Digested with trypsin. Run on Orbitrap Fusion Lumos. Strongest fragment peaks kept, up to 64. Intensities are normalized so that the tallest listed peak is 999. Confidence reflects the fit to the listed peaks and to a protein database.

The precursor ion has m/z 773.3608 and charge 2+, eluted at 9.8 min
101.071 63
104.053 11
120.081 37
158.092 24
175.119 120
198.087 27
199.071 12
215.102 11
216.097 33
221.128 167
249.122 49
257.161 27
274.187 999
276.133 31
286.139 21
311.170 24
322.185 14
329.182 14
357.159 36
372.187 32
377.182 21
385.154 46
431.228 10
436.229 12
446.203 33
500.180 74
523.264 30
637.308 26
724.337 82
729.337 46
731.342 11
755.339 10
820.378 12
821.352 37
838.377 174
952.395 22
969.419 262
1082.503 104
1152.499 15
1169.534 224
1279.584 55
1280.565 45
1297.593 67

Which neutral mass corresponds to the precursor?
M = (m/z − 1.00728) × 2 = 1544.707 Da.

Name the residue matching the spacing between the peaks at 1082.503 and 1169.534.
The gap is 87.031, which matches serine (S), residue mass 87.032.

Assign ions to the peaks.
969.419 → y8
1169.534 → y10
838.377 → y7
221.128 → a2
175.119 → y1
1082.503 → y9
724.337 → y6
1297.593 → y11
101.071 → imm Q
1279.584 → y11-H2O
249.122 → b2
1280.565 → y11-NH3
821.352 → y7-NH3
120.081 → imm F
446.203 → b4-H2O
216.097 → internal-QS
276.133 → internal-FQ
523.264 → y4
198.087 → internal-QS-H2O
637.308 → y5
158.092 → y1-NH3
311.170 → internal-QSL-H2O
952.395 → y8-NH3
377.182 → b3
1152.499 → y10-NH3
322.185 → y2
329.182 → internal-QSL
436.229 → y3
820.378 → y7-H2O
104.053 → imm M

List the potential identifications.
1. TFQSLMNSNSNFR 0.99